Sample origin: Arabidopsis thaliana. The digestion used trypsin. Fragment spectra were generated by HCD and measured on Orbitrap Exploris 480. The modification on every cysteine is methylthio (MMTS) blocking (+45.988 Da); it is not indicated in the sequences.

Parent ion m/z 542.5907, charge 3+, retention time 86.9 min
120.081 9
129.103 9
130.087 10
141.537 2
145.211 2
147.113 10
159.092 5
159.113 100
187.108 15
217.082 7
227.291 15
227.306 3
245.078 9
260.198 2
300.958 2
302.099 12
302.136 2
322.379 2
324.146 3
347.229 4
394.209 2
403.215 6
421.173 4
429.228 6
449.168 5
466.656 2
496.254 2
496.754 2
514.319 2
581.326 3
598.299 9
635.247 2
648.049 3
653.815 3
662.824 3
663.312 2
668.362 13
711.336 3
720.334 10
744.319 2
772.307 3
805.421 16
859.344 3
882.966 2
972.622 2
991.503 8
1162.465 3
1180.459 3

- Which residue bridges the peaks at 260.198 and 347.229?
  The residue mass of serine (S) is 87.032, which matches the gap of 87.031.

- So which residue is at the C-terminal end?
  K = lysine.

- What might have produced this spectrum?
  SVDEGFWHSFSSLK (prob. 0.99)

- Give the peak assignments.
  147.113 -> y1+ | 260.198 -> y2+ | 347.229 -> y3+ | 581.326 -> y5+ | 668.362 -> y6+ | 805.421 -> y7+ | 403.215 -> y7++ | 991.503 -> y8+ | 496.254 -> y8++ | 598.299 -> y10++ | 662.824 -> y11++ | 720.334 -> y12++ | 187.108 -> b2+ | 302.136 -> b3+ | 129.103 -> y1-H2O+ | 130.087 -> y1-NH3+ | 394.209 -> y7-H2O++ | 653.815 -> y11-H2O++ | 711.336 -> y12-H2O++ | 159.113 -> a2+ | 217.082 -> internal-DE-CO | 245.078 -> internal-DE | 302.099 -> internal-DEG | 324.146 -> internal-WH | 449.168 -> internal-DEGF | 120.081 -> immonium F | 159.092 -> immonium W | 496.754 -> y8++ isotope

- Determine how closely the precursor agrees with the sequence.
  The mass error is -1.2 ppm, as the calculated m/z is 542.5913.